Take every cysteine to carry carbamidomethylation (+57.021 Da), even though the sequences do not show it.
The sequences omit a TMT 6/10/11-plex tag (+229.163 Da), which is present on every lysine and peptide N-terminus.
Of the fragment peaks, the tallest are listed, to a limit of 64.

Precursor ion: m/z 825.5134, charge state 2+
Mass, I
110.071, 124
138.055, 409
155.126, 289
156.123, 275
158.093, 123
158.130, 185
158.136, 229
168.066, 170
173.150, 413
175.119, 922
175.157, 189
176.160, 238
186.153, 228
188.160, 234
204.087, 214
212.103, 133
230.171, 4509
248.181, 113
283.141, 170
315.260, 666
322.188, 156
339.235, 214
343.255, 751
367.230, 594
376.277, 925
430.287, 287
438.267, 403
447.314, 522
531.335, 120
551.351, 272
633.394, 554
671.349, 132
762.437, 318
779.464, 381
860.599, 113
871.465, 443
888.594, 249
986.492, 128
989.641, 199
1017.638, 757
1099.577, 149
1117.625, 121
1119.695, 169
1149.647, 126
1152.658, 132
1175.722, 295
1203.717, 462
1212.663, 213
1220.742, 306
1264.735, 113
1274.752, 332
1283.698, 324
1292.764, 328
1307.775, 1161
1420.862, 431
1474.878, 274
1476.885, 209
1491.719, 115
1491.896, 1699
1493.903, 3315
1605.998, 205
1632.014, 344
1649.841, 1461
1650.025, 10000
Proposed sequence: ISTKEWAK
Probability: 0.99
Other contenders: -
Modifications: only the fixed ones
Molecular formula: C68[13C]12H131N14[15N]3O19
Error: +0.1 ppm
Bond coverage: 7 of 7
Organism: Homo sapiens
Precursor neutral mass: 1649.012 Da
Order taken from the database: none
Assignments:
* 376.28 = y1
* 447.31 = y2
* 633.39 = y3
* 762.44 = y4
* 1119.70 = y5
* 1220.74 = y6
* 1307.78 = y7
* 343.26 = b1
* 430.29 = b2
* 531.34 = b3
* 888.59 = b4
* 1017.64 = b5
* 1203.72 = b6
* 1274.75 = b7
* 551.35 = y5-H2O(2+)
* 315.26 = a1
* 860.60 = a4
* 989.64 = a5
* 1175.72 = a6
* 1650.03 = p
* 230.17 = tag ion

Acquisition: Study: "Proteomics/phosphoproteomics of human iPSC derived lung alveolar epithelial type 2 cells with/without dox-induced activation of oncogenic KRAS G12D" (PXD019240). In terms of species, the sample is from Homo sapiens. Conditions of this sample: strain: iPSC line with NKX2-1 GFP and SFTPC tdTomato reporters; material: iPSC-derived alveolar epithelial type 2 cells; genotype: doxycycline-inducible KRAS G12D in AAVS1; extract: whole proteome; tmt mix: doxycycline vs vehicle. Proteins were proteolysed with trypsin. The experiment used Q Exactive HF-X as its mass spectrometer. Fragment peaks have been charge-reduced to 1+ wherever their charge could be determined.